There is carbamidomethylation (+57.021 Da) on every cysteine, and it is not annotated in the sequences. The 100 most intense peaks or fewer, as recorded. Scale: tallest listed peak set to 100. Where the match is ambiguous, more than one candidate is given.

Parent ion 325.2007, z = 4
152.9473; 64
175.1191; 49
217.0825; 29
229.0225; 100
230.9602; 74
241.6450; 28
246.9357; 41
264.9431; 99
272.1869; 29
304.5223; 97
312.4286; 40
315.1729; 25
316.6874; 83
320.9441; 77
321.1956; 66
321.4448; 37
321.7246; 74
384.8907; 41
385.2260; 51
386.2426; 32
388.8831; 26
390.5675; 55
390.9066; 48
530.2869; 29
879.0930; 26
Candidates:
- KRNQEVVLRR (0.99)
Modifications: none | Chemical formula: C54H100N22O15 | Calculated mass: 1296.7739 Da | Backbone bonds with an ion: 5 of 9 | Species: Homo sapiens | Precursor neutral mass: 1296.774 Da | Order not fixed by the main ion series: R2-Q4, V7-R9
Fragment annotation:
  175.12 y1 +R
  272.19 y4^2 +VLR
  321.72 y5^2 +V
  386.24 y6^2 +E
  390.57 y9^3 +RNQ
  320.94 precursor-17^4
  321.20 precursor-17^4+i
  321.44 precursor-17^4+2i

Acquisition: Sample source (organism): Homo sapiens. Sample conditions: material: frontal cortex; clinical group: Alzheimer's disease. Proteins were proteolysed with Lys-N. Fragmentation was carried out by HCD, with Orbitrap Eclipse as the instrument.